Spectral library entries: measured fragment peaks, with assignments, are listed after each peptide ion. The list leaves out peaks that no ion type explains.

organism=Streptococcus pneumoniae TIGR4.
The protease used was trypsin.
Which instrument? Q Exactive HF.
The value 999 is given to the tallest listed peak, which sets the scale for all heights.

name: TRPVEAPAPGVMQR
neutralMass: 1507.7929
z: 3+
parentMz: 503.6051
m/e	Relative intensity	Ion
155.08	207	internal-PG
169.10	66	internal-AP
175.12	180	y1
241.13	78	b2-NH3
254.15	92	internal-PGV
258.16	71	b2
292.17	54	b5++
327.68	90	b6++
344.18	362	y6++
434.22	174	y3
533.28	147	y4
583.32	537	b5
590.31	582	y5
654.36	886	b6
670.33	60	y6-NH3
687.36	999	y6
758.40	132	y7
794.45	330	a8
822.44	254	b8
855.46	87	y8
Certainty: firm, 99%

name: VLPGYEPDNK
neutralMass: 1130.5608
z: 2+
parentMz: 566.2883
m/e	Relative intensity	Ion
84.08	165	immonium K-NH3
86.10	377	immonium L/I
129.10	443	y1-H2O
136.08	376	immonium Y
147.11	199	y1
155.08	495	internal-PG
185.16	970	a2
213.16	209	b2
261.16	516	y2
318.14	162	internal-PGY
447.19	443	internal-PGYE
460.21	217	y8++
473.23	999	y4
822.36	254	y7
Certainty: firm, 99%